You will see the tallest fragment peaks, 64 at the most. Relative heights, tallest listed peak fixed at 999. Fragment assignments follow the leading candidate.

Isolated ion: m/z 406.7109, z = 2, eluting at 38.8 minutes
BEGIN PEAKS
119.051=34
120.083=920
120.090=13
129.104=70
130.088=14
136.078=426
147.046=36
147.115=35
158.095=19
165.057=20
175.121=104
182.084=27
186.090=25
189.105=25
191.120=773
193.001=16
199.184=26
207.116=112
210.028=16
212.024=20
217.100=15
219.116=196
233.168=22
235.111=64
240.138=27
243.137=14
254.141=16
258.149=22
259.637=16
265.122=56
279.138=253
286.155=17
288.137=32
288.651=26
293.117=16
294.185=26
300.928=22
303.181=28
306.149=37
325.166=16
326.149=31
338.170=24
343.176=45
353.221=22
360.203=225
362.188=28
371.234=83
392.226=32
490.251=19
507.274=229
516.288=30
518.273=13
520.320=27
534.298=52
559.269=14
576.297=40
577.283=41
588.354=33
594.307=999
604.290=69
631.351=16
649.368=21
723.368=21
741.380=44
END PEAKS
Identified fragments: 175.12 = y1, 303.18 = y2, 360.20 = y3, 507.27 = y4, 254.14 = y4 2+, 594.31 = y5, 741.38 = y6, 219.12 = b2, 306.15 = b3, 158.10 = y1-NH3, 286.16 = y2-NH3, 343.18 = y3-NH3, 490.25 = y4-NH3, 576.30 = y5-H2O, 577.28 = y5-NH3, 288.65 = y5-H2O 2+, 723.37 = y6-H2O, 362.19 = y6-H2O 2+, 288.14 = b3-H2O, 191.12 = a2, 186.09 = int GQ, 207.12 = int FS-CO, 217.10 = int FS-H2O, 235.11 = int FS, 120.08 = imm F
Ranked matches:
* AFSFGQR (confidence 99%)
Monoisotopic mass: 811.3977 Da; Precursor mass error: +11.8 ppm; Matched intensity: 70%; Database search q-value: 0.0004; Observed mass: 811.407 Da; Residues whose order the peaks leave open: none

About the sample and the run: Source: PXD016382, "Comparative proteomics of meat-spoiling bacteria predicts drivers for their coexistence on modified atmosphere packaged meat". Sample details: material: bacterial cells; medium: meat simulation medium; time: exponential growth phase. enzyme=trypsin. Spectra were acquired by HCD fragmentation; the instrument was Q Exactive HF-X.